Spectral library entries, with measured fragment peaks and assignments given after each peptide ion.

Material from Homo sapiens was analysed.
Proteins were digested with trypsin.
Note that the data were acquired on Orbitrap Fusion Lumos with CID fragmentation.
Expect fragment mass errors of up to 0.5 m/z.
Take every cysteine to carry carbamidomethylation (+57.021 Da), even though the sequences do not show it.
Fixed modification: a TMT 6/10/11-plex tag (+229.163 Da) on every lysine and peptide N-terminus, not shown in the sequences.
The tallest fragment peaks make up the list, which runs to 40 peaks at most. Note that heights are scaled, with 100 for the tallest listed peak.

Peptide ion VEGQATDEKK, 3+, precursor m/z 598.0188
566.3 -> 100 "y6-H2O^2"
432.0 -> 97 "y3^2"
818.5 -> 81
819.7 -> 50
810.9 -> 34
580.8 -> 29
575.5 -> 24 "y6^2"
583.9 -> 22
592.4 -> 19 "prec-H2O^3"
230.1 -> 18
567.1 -> 18
930.4 -> 17 "b7"
581.9 -> 16
809.6 -> 13
931.5 -> 13
733.0 -> 12
578.1 -> 12
758.7 -> 11
559.4 -> 11
667.7 -> 11 "y8^2"
714.6 -> 11
376.3 -> 10 "y1"
562.5 -> 10
668.6 -> 9
718.1 -> 9
820.7 -> 9
329.2 -> 9 "b1"
552.4 -> 9
301.1 -> 8 "a1"
697.8 -> 8
522.0 -> 8
544.8 -> 8
545.6 -> 8
313.1 -> 8
795.9 -> 8
586.9 -> 8
740.2 -> 7
518.2 -> 7
555.9 -> 7
352.1 -> 7
ID confidence: 99%

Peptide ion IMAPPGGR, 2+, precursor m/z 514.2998
545.2 -> 100 "b3"
685.3 -> 91 "y7"
583.1 -> 68
376.2 -> 58
230.2 -> 57
483.2 -> 56 "y5"
343.2 -> 54 "b1"
474.3 -> 53 "b2"
871.4 -> 40
873.4 -> 40
505.3 -> 38 "prec-H2O^2"
872.4 -> 37
554.3 -> 35 "y6"
498.0 -> 30
315.2 -> 29 "a1"
546.2 -> 29 "b3 13C"
798.4 -> 28
533.7 -> 28
686.2 -> 27 "y7 13C"
496.3 -> 27
377.2 -> 25
533.0 -> 25
475.3 -> 23 "b2 13C"
476.3 -> 19
423.2 -> 18
466.2 -> 17 "y5-NH3"
481.3 -> 16
853.5 -> 16 "b7"
870.4 -> 15
642.4 -> 15 "b4"
434.8 -> 12
493.3 -> 12
497.2 -> 11
869.4 -> 11
484.3 -> 11 "y5 13C"
796.3 -> 10 "b6"
482.4 -> 9
433.4 -> 9
175.1 -> 9 "y1"
874.4 -> 9
ID confidence: 99%